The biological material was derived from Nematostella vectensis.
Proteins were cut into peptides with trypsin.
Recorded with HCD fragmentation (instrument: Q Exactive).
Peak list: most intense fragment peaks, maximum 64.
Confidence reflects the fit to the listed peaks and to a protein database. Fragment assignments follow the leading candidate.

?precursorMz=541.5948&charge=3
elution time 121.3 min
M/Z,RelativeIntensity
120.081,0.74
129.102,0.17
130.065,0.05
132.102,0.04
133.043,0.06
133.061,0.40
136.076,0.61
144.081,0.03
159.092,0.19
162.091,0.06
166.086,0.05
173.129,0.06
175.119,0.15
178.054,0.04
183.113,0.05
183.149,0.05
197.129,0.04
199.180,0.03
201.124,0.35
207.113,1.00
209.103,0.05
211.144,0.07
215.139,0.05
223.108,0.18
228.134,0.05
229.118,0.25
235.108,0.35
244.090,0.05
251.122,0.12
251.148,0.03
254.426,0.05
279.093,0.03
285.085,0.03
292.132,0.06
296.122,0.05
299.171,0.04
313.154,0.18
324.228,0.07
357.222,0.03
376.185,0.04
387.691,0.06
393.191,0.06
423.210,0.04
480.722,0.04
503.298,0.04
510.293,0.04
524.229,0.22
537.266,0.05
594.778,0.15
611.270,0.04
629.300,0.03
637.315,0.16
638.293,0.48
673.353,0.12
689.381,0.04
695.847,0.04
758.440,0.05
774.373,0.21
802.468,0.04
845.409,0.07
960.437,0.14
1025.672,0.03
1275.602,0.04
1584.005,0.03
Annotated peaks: 175.119 [y1+], 393.191 [y3+], 524.229 [y4+], 637.315 [y5+], 774.373 [y6+], 387.691 [y6++], 845.409 [y7+], 423.210 [y7++], 960.437 [y8+], 480.722 [y8++], 537.266 [y9++], 594.778 [y10++], 638.293 [y11++], 235.108 [b2+], 207.113 [a2+], 173.129 [int. IS-CO], 183.113 [int. IS-H2O], 201.124 [int. IS], 209.103 [int. AH], 229.118 [int. DL], 251.148 [int. HL], 120.081 [imm. F]
Putative peptide: SFISDLDAHLMSMR
Match confidence: 0.99
Next best: none
Modifications: none; Molecular formula: C69H111N19O22S2; Calculated monoisotopic mass: 1621.7592 Da; Matched intensity: 58%; Bond coverage: 11 of 13; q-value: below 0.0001; Taxon: Nematostella vectensis; Precursor neutral mass: 1621.763 Da